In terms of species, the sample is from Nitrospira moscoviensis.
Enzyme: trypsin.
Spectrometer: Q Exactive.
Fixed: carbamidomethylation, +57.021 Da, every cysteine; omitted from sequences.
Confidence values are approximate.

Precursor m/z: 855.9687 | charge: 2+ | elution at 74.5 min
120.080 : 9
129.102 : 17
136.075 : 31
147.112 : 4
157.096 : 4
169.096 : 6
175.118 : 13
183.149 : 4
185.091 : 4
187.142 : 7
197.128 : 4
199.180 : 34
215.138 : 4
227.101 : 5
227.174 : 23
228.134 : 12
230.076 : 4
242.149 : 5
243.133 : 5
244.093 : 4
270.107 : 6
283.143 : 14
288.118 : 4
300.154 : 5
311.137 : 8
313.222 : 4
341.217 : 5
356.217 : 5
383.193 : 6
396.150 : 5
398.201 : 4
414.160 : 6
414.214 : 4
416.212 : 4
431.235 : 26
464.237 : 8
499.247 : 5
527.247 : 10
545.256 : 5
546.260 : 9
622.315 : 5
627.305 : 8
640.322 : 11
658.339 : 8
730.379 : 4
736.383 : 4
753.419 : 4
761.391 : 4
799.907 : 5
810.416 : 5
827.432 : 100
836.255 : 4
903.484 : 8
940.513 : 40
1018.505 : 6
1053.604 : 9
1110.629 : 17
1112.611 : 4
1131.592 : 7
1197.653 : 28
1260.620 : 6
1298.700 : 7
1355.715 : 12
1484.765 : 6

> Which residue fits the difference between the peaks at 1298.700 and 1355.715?
Measured gap 57.015 versus residue mass 57.021: a match to glycine (G).

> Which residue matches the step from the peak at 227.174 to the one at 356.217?
Delta = 129.043; match: glutamate (E) (residue mass 129.043).

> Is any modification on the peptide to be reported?
Nope.

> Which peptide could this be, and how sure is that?
LLEGTSGIIPAIDQAGR [0.99]

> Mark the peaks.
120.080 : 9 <n/a>
129.102 : 17 <n/a>
136.075 : 31 <n/a>
147.112 : 4 <n/a>
157.096 : 4 <n/a>
169.096 : 6 <int(PA)>
175.118 : 13 <y1>
183.149 : 4 <n/a>
185.091 : 4 <n/a>
187.142 : 7 <n/a>
197.128 : 4 <n/a>
199.180 : 34 <a2>
215.138 : 4 <int(LE-CO)>
227.101 : 5 <n/a>
227.174 : 23 <b2>
228.134 : 12 <n/a>
230.076 : 4 <n/a>
242.149 : 5 <n/a>
243.133 : 5 <int(LE)>
244.093 : 4 <int(DQ)>
270.107 : 6 <int(EGT-H2O)>
283.143 : 14 <n/a>
288.118 : 4 <int(EGT)>
300.154 : 5 <int(LEG)>
311.137 : 8 <n/a>
313.222 : 4 <n/a>
341.217 : 5 <n/a>
356.217 : 5 <b3>
383.193 : 6 <n/a>
396.150 : 5 <n/a>
398.201 : 4 <n/a>
414.160 : 6 <n/a>
414.214 : 4 <n/a>
416.212 : 4 <n/a>
431.235 : 26 <y4>
464.237 : 8 <n/a>
499.247 : 5 <n/a>
527.247 : 10 <n/a>
545.256 : 5 <n/a>
546.260 : 9 <y5>
622.315 : 5 <n/a>
627.305 : 8 <n/a>
640.322 : 11 <b7-H2O>
658.339 : 8 <b7>
730.379 : 4 <y7>
736.383 : 4 <n/a>
753.419 : 4 <b8-H2O>
761.391 : 4 <n/a>
799.907 : 5 <n/a>
810.416 : 5 <y8-NH3>
827.432 : 100 <y8>
836.255 : 4 <n/a>
903.484 : 8 <n/a>
940.513 : 40 <y9>
1018.505 : 6 <n/a>
1053.604 : 9 <y10>
1110.629 : 17 <y11>
1112.611 : 4 <n/a>
1131.592 : 7 <n/a>
1197.653 : 28 <y12>
1260.620 : 6 <n/a>
1298.700 : 7 <y13>
1355.715 : 12 <y14>
1484.765 : 6 <y15>